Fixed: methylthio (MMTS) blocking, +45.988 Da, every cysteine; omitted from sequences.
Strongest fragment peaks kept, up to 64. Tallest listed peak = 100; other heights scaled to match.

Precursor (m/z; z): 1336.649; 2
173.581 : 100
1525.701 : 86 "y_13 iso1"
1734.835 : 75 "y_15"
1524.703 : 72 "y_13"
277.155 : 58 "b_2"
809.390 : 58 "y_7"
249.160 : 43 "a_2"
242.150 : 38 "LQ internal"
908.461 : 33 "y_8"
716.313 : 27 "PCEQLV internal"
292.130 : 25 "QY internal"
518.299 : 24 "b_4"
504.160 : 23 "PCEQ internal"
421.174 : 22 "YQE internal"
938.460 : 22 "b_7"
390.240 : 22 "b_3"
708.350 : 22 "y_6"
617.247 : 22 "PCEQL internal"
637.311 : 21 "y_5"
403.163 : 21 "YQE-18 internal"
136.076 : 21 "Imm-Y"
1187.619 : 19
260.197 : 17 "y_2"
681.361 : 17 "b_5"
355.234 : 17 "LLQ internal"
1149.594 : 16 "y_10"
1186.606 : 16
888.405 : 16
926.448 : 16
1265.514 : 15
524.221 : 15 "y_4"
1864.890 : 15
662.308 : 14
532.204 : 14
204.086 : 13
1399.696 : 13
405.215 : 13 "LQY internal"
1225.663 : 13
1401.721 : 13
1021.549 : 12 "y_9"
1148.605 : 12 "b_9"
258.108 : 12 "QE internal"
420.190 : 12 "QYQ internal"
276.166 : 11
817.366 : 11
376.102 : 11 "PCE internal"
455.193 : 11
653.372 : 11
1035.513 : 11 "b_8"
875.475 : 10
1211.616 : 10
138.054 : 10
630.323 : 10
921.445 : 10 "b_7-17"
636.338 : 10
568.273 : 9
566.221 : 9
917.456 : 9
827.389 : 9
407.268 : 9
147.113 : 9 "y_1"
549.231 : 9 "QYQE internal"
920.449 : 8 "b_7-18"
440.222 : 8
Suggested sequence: YLLQYQEPIPCEQLVTALCDIK 99%
Mods: only the fixed ones
Molecular formula: C119H190N26O35S4
Theoretical neutral mass: 2671.2770 Da
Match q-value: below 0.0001
From protein: Proteasome subunit alpha type-4 (Psma4, Q9R1P0)
Position in protein: 97-118
Taxon: Mus musculus
Neutral mass: 2671.283 Da

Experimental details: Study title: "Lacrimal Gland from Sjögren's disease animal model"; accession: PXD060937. Sample: Mus musculus. The study compares the lacrimal gland proteome of a mouse model of Sjögren's disease and aqueous-deficient dry eye with wild-type control mice. Lacrimal glands from 38-week-old male NOD-derived NOR/LtJ mice and age- and sex-matched BALB/c controls were analysed by label-free quantitative proteomics. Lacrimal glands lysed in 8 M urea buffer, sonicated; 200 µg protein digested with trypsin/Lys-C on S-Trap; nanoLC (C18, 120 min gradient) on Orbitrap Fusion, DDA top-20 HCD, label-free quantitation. Enzyme used for proteolysis: trypsin. Note that the data were acquired on Orbitrap Fusion ETD with HCD fragmentation.